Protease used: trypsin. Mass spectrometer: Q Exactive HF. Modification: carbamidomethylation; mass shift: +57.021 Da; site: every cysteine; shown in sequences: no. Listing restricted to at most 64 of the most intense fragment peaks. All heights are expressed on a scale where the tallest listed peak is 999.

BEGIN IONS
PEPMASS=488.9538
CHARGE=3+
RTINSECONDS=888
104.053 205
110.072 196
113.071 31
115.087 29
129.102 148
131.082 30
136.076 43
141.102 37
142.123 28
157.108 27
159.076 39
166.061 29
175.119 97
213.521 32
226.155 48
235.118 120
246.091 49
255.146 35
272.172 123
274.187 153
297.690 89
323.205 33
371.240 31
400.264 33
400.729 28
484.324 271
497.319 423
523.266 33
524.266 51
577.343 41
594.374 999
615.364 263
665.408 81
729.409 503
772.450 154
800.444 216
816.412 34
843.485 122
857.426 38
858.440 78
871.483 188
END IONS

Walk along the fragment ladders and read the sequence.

For precursor m/z 488.9538 and charge 3+: neutral mass 1463.840 Da.

y ladder, read from the C-terminal end, beginning with water plus a proton (19.018):
y1 175.119: +156.101 = R
y2 272.172: +97.053 = P
y3 400.264: +128.092 = K
y4 497.319: +97.055 = P
y5 594.374: +97.055 = P
y6 665.408: +71.034 = A
From the end of the y ladder to the whole peptide (MH+): 799.44 = a gap (residues unknown)

b ladder from the N-terminus, baseline proton = 1.007:
b ion 371.240: +370.233 = a gap (residues unknown)
b ion 484.324: +113.084 = L/I
b ion 615.364: +131.040 = M
b ion 729.409: +114.045 = N
b ion 800.444: +71.035 = A
b ion 871.483: +71.039 = A

Reading, N- to C-terminus: <370.233>LMNAAPPKPR (unresolved stretches are given as masses). I and L are not distinguished.

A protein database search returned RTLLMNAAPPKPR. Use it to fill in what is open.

370.233 Da is RTL, whose residues add up to 370.233.
Peptide mass: 1463.839 Da (calculated).

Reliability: 99%
Peak labels:
175.119  y1
272.172  y2
400.264  y3
497.319  y4
594.374  y5
297.690  y5²⁺
665.408  y6
371.240  b3
484.324  b4
615.364  b5
729.409  b6
800.444  b7
400.729  b7²⁺
871.483  b8
157.108  y1-H2O
255.146  y2-NH3
577.343  y5-NH3
772.450  a7
843.485  a8
226.155  internal-PK
246.091  internal-MN
323.205  internal-PPK
104.053  Imm-M